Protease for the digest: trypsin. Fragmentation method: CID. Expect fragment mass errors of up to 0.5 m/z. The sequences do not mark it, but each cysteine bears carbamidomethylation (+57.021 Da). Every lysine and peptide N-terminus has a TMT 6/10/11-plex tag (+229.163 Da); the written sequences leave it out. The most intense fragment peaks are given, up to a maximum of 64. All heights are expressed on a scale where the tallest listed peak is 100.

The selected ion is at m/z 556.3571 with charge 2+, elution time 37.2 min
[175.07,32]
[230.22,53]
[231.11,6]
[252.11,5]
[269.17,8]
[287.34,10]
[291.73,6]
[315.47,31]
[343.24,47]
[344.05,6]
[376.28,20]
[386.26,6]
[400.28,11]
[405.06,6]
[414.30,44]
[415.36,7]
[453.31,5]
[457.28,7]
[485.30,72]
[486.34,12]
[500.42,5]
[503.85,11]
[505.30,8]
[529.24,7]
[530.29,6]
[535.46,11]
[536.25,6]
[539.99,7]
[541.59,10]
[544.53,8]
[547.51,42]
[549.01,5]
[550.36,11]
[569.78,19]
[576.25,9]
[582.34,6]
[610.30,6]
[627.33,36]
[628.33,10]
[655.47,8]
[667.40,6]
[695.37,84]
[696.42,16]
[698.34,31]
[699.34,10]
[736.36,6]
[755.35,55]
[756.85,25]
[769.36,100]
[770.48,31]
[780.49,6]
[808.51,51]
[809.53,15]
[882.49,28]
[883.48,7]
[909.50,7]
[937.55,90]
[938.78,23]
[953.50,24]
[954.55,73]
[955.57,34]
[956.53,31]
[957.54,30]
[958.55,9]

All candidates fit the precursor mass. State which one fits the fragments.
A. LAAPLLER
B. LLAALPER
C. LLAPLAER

A, which is LAAPLLER. Matches (b and y ions) = 12 for A, 5 for B and 5 for C.

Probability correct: 0.99
Assignments:
175.07 y1
343.24 b1
376.28 y7-H2O 2+
386.26 a2
414.30 b2
415.36 b2 13C
457.28 a3
485.30 b3
486.34 b3 13C
547.51 prec-H2O 2+
582.34 b4
610.30 y5-NH3
627.33 y5
628.33 y5 13C
667.40 a5
695.37 b5
696.42 b5 13C
698.34 y6
699.34 y6 13C
769.36 y7
770.48 y7 13C
780.49 a6
808.51 b6
809.53 b6 13C
909.50 a7
937.55 b7